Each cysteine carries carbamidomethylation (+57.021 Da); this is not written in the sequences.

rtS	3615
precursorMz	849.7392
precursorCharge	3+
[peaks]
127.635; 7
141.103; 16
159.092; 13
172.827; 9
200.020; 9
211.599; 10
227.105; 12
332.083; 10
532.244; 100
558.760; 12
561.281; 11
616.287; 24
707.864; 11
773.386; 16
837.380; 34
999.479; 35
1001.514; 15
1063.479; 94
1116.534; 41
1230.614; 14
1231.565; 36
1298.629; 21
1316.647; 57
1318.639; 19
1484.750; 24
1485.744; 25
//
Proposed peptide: WSTLREEVDLSPAPESEVEAM[Oxidation]R
Confidence in the match: 90%
Chemical formula: C108H171N29O40S | Theoretical neutral mass: 2546.1959 Da | Mass error: -0.0 ppm | Share of listed intensity explained: 83% | Backbone bonds with an ion: 6 of 21 | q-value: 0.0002 | Protein: Protein AAR2 homolog (AAR2, Q9Y312) | Location: 91-112 | Measured neutral mass: 2546.196 Da | Residues the ladder does not order: W1-E6, E7-V8, L10-S11, P12-A13, P14-E15, S16-R22
Fragment assignments:
m/z 159.092: imm. W
m/z 227.105: int(PE)
m/z 532.244: y9 2+
m/z 558.760: b9 2+
m/z 616.287: y11 2+
m/z 773.386: b6
m/z 837.380: y7
m/z 999.479: y9-CH4SO
m/z 1001.514: b8
m/z 1063.479: y9
m/z 1116.534: b9
m/z 1231.565: y11
m/z 1298.629: b11-H2O
m/z 1316.647: b11
m/z 1484.750: b13
m/z 1485.744: b13 13C

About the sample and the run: The sample was obtained from Homo sapiens. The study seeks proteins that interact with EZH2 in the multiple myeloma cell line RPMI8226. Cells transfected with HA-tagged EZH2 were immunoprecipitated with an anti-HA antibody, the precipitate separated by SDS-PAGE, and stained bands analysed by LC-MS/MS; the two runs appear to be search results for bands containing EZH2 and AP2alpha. Experimental condition: strain: RPMI8226; material: myeloma cell line immunoprecipitate; genotype: transfected with HA-EZH2 plasmid; treatment: anti-HA immunoprecipitation (bait HA-EZH2); extract: anti-HA immunoprecipitate, SDS-PAGE gel band, trypsin digest. Peptides were produced with trypsin as the protease. The fragmentation method was HCD, and the measurements were made on LTQ Orbitrap.